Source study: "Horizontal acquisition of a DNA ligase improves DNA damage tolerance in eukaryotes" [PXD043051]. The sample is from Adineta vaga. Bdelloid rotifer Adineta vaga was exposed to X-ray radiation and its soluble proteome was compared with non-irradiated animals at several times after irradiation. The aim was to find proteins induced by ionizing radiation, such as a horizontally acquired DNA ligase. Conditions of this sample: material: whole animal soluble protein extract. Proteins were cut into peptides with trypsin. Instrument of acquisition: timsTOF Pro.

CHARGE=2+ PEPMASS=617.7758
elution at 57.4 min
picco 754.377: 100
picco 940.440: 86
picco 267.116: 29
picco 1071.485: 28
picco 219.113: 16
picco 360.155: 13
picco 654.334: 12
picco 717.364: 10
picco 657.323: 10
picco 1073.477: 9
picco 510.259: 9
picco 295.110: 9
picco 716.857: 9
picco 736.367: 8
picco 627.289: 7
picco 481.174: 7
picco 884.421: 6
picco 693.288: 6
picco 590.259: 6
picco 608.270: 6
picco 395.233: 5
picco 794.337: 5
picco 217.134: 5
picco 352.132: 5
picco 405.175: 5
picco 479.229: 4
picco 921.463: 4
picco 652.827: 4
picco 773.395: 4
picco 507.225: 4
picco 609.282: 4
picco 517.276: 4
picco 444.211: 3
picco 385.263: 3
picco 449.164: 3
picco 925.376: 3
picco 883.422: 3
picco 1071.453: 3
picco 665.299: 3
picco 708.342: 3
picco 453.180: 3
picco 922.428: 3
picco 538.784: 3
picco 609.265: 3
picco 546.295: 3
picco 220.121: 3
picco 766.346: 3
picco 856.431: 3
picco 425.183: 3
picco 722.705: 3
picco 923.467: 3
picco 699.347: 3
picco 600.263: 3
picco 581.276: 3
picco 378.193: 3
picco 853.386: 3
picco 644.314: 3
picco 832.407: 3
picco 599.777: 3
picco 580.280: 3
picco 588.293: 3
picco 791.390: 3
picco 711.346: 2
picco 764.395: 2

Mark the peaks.
395.233 y3, 510.259 y4, 657.323 y5, 754.377 y6, 883.422 y7, 940.440 y8, 1071.485 y9, 295.110 b2, 352.132 b3, 481.174 b4, 736.367 y6-H2O, 922.428 y8-H2O, 267.116 a2, 453.180 a4, 609.265 precursor-NH3^2+, 360.155 int PFD, 507.225 int PFDF, 608.270 int PFDFT

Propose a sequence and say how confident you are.
YMGEPFDFTK (0.99)

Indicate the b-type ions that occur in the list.
b2, b3 and b4.

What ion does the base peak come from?
The signal at m/z 754.377 is annotated y6: the last 6 residues (PFDFTK), charge 1+.